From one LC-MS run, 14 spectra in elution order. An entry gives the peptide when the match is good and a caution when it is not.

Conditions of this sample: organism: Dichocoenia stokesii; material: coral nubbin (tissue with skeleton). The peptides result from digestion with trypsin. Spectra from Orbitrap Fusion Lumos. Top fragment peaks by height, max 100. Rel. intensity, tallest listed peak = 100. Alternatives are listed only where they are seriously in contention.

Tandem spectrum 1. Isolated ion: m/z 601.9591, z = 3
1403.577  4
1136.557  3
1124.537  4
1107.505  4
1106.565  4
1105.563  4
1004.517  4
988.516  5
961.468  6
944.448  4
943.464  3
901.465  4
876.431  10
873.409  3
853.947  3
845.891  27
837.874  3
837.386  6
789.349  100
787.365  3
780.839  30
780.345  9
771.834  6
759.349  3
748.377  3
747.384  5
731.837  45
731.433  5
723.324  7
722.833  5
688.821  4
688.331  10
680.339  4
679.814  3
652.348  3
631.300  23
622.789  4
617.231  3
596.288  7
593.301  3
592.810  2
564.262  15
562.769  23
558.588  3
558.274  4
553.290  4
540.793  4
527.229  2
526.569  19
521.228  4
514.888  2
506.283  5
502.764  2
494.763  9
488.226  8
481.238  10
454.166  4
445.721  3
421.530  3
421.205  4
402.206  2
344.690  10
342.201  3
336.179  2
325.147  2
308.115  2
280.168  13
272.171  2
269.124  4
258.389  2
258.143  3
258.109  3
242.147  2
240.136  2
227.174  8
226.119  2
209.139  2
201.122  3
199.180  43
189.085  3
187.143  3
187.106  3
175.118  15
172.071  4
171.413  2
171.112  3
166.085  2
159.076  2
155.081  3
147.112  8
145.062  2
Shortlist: none found
Neutral mass: 1802.855 Da

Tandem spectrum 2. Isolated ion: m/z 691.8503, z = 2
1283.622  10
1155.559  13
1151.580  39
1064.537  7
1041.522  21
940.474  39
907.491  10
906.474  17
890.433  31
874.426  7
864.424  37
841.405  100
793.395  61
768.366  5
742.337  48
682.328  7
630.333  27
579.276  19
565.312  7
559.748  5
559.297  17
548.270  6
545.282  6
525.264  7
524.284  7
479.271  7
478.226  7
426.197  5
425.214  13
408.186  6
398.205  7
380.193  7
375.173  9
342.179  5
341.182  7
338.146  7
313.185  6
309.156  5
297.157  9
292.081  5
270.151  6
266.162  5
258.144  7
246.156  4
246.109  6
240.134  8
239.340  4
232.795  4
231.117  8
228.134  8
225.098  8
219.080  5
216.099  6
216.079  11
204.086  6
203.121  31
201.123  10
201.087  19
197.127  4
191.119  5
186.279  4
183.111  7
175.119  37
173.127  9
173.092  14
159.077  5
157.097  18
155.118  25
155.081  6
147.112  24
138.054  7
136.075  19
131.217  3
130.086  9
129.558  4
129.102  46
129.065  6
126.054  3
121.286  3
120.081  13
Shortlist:
- VMSGTIYAGQQAR as its M+1 isotope (0.99)
Mods: none; Neutral mass: 1381.686 Da (M+1 peak)
Peaks accounted for:
175.119 → y1
246.156 → y2
559.297 → y5
630.333 → y6
793.395 → y7
906.474 → y8
1064.537 → y10
1151.580 → y11
231.117 → b2
375.173 → b4
203.121 → a2
246.109 → internal-SGT
136.075 → imm. Y

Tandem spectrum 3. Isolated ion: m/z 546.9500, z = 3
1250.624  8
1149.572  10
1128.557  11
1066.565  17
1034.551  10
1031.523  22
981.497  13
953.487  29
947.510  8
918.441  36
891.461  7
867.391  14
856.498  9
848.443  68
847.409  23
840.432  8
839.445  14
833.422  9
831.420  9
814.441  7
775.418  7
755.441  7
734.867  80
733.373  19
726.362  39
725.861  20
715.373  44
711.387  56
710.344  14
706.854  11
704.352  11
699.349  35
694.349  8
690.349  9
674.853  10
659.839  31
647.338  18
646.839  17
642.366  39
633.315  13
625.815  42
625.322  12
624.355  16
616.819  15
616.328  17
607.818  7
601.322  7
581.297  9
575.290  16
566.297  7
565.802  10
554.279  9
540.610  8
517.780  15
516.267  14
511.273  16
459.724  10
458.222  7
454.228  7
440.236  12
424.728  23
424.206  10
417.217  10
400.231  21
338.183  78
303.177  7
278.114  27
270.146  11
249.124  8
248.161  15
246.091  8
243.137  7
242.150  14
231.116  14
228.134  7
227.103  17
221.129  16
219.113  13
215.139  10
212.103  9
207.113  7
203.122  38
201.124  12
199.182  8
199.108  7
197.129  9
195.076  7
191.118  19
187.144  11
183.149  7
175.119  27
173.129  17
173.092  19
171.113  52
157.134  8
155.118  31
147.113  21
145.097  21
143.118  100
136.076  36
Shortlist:
- VMNPELNITAHQNR as its M+2 isotope (0.85)
- something unlisted (0.15)
Mods: none; Neutral mass: 1637.828 Da (M+2 peak)
Peaks accounted for:
175.119 → y1
417.217 → y3
554.279 → y4
625.322 → y5
726.362 → y6
839.445 → y7
953.487 → y8
1066.565 → y9
646.839 → y11^2+
231.116 → b2
424.206 → b4-H2O
203.122 → a2
540.610 → p-NH3^3+
647.338 → y11^2+ isotope

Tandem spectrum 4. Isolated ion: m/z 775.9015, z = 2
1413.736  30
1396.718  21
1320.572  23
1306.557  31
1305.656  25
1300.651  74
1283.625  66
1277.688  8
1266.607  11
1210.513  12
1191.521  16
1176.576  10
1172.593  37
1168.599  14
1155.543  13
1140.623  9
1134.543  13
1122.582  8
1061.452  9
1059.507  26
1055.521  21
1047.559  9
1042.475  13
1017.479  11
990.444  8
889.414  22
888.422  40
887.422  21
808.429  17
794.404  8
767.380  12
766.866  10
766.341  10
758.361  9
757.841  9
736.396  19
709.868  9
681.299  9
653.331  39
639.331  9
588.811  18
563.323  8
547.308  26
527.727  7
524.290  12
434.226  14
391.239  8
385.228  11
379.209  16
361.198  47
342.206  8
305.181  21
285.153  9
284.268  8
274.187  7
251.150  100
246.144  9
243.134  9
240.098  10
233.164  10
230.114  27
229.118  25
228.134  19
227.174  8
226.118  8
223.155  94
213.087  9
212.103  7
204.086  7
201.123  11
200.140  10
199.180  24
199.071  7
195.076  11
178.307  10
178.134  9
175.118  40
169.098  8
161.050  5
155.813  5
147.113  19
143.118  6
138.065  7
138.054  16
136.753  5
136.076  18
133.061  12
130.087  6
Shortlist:
- HLQLAVRNDEELN (0.99)
Mods: none; Neutral mass: 1549.788 Da; Cleavage: one end was not made by the enzyme
Peaks accounted for:
133.061 → y1
246.144 → y2
1059.507 → y9
1172.593 → y10
1300.651 → y11
1413.736 → y12
251.150 → b2
379.209 → b3
563.323 → b5
1047.559 → b9
524.290 → b9^2+
588.811 → b10^2+
1305.656 → b11
653.331 → b11^2+
709.868 → b12^2+
228.134 → y2-H2O
229.118 → y2-NH3
1042.475 → y9-NH3
1283.625 → y11-NH3
1396.718 → y12-NH3
361.198 → b3-H2O
223.155 → a2
767.380 → p-NH3^2+
243.134 → internal-EL

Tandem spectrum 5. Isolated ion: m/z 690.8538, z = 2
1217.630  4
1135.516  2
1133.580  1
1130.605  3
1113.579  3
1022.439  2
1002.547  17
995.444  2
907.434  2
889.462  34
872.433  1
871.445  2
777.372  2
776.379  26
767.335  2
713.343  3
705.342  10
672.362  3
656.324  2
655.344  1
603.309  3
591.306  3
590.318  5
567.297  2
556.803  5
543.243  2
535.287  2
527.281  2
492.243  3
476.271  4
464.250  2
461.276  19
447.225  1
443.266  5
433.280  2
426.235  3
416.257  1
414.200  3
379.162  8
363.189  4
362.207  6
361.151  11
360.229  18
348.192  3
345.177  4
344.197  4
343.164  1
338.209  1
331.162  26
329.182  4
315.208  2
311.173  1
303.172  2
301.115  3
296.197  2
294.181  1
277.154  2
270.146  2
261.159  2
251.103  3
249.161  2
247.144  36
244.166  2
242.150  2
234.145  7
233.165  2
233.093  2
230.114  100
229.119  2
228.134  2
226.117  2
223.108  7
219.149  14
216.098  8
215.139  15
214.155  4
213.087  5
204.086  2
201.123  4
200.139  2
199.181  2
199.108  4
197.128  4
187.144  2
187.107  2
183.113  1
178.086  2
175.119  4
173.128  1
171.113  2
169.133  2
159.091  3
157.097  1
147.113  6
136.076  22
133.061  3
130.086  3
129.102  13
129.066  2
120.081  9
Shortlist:
- YSQILAN(deam)NLESK (0.85)
- YSQILANN(deam)LESK (0.10)
Mods: deamidation on N7; Neutral mass: 1379.693 Da
Peaks accounted for (best match):
147.113 → y1
234.145 → y2
363.189 → y3
476.271 → y4
590.318 → y5
705.342 → y6
776.379 → y7
889.462 → y8
1002.547 → y9
1130.605 → y10
1217.630 → y11
251.103 → b2
379.162 → b3
492.243 → b4
129.102 → y1-H2O
130.086 → y1-NH3
345.177 → y3-H2O
871.445 → y8-H2O
872.433 → y8-NH3
1113.579 → y10-NH3
556.803 → y10-H2O^2+
233.093 → b2-H2O
361.151 → b3-H2O
223.108 → a2
464.250 → a4
301.115 → internal-AN(deam)N
311.173 → internal-SQI-H2O
329.182 → internal-SQI
343.164 → internal-N(deam)NL
414.200 → internal-LAN(deam)N
136.076 → imm. Y

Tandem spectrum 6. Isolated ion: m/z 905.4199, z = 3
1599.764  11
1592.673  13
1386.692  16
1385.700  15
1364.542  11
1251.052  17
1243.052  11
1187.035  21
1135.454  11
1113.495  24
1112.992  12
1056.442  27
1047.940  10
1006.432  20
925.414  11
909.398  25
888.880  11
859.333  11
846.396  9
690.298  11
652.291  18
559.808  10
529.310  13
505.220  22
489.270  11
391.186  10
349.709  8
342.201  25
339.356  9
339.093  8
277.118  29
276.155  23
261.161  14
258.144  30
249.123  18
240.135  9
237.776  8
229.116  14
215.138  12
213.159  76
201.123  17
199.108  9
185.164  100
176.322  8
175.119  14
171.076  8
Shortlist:
- LVEFLTSFHNDRTEDEQFNDEK as its M+1 isotope (0.90)
Mods: none; Neutral mass: 2713.238 Da (M+1 peak)
Peaks accounted for:
276.155 → y2
391.186 → y3
505.220 → y4
652.291 → y5
909.398 → y7
888.880 → y14^2+
1056.442 → y17^2+
1112.992 → y18^2+
1251.052 → y20^2+
213.159 → b2
342.201 → b3
489.270 → b4
258.144 → y2-H2O
1135.454 → y9-H2O
1047.940 → y17-NH3^2+
185.164 → a2
201.123 → internal-VE-CO
215.138 → internal-LT
229.116 → internal-VE
249.123 → internal-EF-CO
261.161 → internal-FL
277.118 → internal-EF
1113.495 → y18^2+ isotope

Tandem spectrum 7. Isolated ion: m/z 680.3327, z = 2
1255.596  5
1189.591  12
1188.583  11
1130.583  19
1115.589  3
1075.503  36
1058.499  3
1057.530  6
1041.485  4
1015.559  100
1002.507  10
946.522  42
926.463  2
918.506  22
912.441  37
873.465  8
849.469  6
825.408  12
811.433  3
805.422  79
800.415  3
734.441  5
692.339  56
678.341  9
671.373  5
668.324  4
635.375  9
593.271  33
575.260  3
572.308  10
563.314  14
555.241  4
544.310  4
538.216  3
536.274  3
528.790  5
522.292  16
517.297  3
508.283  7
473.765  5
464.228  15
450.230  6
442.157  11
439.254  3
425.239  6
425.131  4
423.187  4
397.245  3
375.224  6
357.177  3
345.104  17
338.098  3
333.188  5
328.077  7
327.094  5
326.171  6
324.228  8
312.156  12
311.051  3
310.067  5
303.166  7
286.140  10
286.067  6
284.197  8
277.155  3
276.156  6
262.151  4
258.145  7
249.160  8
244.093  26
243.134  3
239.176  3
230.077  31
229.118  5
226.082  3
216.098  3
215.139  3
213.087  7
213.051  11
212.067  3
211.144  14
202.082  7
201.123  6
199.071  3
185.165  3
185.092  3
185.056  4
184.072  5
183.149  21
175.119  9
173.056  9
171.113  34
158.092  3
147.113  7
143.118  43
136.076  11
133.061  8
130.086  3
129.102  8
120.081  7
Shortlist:
- NN(deam)DPLVIEMASR (0.65)
- NN(deam)DPVLIEMASR (0.05)
- something unlisted (0.30)
Neutral mass: 1358.651 Da
Peaks accounted for (best match):
175.119 → y1
262.151 → y2
333.188 → y3
464.228 → y4
593.271 → y5
805.422 → y7
918.506 → y8
1015.559 → y9
508.283 → y9^2+
1130.583 → y10
230.077 → b2
345.104 → b3
442.157 → b4
555.241 → b5
158.092 → y1-NH3
575.260 → y5-H2O
212.067 → b2-H2O
213.051 → b2-NH3
327.094 → b3-H2O
328.077 → b3-NH3
425.131 → b4-NH3
538.216 → b5-NH3
202.082 → a2
326.171 → internal-DPL
425.239 → internal-DPLV

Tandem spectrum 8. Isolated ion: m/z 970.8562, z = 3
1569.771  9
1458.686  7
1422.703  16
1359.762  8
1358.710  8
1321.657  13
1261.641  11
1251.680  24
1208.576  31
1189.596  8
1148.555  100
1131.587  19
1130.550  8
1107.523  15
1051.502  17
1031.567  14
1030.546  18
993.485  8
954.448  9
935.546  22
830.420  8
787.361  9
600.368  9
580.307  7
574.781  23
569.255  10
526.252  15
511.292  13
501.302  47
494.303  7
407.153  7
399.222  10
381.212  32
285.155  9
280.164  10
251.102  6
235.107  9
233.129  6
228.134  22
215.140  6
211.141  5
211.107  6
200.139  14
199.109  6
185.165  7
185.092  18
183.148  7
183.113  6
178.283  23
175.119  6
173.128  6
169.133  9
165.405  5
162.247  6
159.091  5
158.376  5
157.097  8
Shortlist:
- TTNPPTSKPLTIPSITLPPSATDAFSAGK (0.60)
- something unlisted (0.40)
Neutral mass: 2909.547 Da
Peaks accounted for:
580.307 → y6
954.448 → y10
1051.502 → y11
526.252 → y11^2+
1148.555 → y12
574.781 → y12^2+
1261.641 → y13
1251.680 → b12
1130.550 → y12-H2O
185.092 → b2-H2O
399.222 → internal-TIPS
569.255 → internal-PPSATD

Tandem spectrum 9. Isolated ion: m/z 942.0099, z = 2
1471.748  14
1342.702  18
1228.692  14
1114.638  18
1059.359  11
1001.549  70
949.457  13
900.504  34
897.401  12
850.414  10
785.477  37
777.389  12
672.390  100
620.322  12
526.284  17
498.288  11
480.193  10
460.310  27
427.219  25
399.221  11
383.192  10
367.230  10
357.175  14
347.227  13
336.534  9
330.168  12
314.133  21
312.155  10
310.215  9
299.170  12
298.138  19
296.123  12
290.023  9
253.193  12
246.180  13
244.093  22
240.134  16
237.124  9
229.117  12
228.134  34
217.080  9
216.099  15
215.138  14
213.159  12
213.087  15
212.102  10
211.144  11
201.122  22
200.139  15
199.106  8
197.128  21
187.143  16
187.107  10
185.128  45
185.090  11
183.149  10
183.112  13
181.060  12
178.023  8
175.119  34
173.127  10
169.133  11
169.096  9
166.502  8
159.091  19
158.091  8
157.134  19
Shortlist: none found
Neutral mass: 1882.005 Da

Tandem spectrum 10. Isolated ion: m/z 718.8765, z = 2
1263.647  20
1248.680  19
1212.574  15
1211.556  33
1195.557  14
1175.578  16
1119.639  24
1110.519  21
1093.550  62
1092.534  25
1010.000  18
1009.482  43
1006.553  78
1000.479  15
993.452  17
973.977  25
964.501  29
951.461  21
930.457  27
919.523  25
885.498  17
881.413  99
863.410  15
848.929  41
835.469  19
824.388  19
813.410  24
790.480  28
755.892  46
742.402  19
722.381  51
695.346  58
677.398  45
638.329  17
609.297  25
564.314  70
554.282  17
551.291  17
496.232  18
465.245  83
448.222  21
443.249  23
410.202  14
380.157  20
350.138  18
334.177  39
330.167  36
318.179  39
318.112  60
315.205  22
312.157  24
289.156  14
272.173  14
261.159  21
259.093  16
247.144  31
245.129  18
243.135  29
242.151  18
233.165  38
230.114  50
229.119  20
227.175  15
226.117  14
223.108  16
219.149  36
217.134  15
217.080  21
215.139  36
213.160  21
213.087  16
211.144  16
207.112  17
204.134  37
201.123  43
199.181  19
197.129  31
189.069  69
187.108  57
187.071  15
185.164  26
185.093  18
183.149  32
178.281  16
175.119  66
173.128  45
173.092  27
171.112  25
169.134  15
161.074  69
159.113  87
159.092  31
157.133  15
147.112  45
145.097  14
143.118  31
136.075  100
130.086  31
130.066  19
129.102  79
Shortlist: no reliable match
Neutral mass: 1435.738 Da

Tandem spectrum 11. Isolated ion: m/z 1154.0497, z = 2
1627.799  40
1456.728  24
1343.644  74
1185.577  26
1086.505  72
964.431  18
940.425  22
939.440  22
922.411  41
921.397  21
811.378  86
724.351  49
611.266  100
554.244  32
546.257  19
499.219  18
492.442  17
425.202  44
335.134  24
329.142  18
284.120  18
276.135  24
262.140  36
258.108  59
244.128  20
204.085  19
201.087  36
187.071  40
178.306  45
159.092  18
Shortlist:
- GGE(me)ATSYGNLGTVFESLGQYDK (0.40)
- something unlisted (0.60)
Neutral mass: 2306.085 Da
Peaks accounted for:
262.140 → y2
425.202 → y3
939.440 → y8
1086.505 → y9
1185.577 → y10
1343.644 → y12
1456.728 → y13
1627.799 → y15
258.108 → b3
329.142 → b4
964.431 → b10
244.128 → y2-H2O
922.411 → y8-NH3
499.219 → b6-H2O
201.087 → internal-GE(me)
335.134 → internal-YGN

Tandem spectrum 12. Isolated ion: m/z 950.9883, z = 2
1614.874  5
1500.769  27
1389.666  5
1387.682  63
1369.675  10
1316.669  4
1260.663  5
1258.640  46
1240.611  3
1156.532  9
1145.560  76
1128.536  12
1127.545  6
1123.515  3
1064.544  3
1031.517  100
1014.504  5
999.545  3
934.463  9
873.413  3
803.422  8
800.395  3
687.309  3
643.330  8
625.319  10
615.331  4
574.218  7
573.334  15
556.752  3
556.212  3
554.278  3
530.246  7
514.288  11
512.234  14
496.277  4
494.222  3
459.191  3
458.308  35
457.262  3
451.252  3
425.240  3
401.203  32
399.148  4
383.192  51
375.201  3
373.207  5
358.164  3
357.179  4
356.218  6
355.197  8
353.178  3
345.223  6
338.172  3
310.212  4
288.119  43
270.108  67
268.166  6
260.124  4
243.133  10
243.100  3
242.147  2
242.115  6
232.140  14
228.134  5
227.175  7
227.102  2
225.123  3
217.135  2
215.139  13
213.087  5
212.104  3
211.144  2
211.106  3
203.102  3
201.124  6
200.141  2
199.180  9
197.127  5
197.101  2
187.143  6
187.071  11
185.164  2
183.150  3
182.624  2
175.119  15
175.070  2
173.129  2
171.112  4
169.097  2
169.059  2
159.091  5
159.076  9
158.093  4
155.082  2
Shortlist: none found
Neutral mass: 1899.962 Da

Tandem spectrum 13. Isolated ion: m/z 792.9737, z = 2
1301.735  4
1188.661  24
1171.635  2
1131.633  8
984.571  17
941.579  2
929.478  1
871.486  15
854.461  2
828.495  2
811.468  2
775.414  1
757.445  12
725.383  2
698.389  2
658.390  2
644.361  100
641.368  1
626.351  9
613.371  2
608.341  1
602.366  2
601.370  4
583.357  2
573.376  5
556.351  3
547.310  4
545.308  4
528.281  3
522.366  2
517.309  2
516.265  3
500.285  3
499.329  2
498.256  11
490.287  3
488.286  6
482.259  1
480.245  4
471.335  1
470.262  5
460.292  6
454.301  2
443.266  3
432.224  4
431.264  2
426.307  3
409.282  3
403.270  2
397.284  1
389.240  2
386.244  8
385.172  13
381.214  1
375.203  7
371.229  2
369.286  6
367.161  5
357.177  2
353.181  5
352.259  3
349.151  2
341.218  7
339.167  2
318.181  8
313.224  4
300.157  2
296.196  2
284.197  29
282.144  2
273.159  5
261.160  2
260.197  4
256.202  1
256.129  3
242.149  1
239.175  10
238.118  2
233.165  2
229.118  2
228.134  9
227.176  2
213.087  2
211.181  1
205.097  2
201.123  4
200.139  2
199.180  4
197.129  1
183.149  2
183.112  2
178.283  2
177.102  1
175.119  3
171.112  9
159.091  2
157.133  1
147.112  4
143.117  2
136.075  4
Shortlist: none found
Neutral mass: 1583.933 Da

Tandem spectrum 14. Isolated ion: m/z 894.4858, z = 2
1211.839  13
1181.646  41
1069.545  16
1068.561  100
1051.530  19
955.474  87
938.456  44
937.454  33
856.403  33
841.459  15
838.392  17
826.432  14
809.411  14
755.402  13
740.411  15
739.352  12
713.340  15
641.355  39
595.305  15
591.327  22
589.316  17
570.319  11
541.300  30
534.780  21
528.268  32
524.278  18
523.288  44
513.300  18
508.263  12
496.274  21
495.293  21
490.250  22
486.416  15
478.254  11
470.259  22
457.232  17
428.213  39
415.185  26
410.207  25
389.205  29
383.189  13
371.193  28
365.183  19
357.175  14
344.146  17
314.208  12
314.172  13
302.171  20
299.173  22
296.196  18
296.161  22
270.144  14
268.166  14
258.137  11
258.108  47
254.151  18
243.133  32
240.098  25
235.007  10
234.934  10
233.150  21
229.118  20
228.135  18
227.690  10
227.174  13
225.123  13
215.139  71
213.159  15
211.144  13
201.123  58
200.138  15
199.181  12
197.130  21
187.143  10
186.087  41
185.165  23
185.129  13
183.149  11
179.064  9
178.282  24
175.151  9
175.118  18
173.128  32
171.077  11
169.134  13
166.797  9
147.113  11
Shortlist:
- ELANIAEDVIIVTSSLT (0.99)
Mods: none; Neutral mass: 1786.957 Da; Cleavage: one end was not made by the enzyme
Peaks accounted for:
233.150 → y2
508.263 → y5
243.133 → b2
314.172 → b3
428.213 → b4
541.300 → b5
856.403 → b8
955.474 → b9
1068.561 → b10
1181.646 → b11
302.171 → y3-H2O
389.205 → y4-H2O
490.250 → y5-H2O
589.316 → y6-H2O
225.123 → b2-H2O
296.161 → b3-H2O
410.207 → b4-H2O
523.288 → b5-H2O
524.278 → b5-NH3
595.305 → b6-NH3
838.392 → b8-H2O
937.454 → b9-H2O
938.456 → b9-NH3
1051.530 → b10-NH3
215.139 → a2
513.300 → a5
173.128 → internal-VT-CO
185.129 → internal-LA
185.165 → internal-VI-CO
186.087 → internal-AN
199.181 → internal-II-CO
200.138 → internal-NI-CO
201.123 → internal-VT
213.159 → internal-VI
227.174 → internal-II
228.135 → internal-NI
296.196 → internal-IVT-H2O
299.173 → internal-LAN
314.208 → internal-IVT
344.146 → internal-EDV
415.185 → internal-AEDV
457.232 → internal-EDVI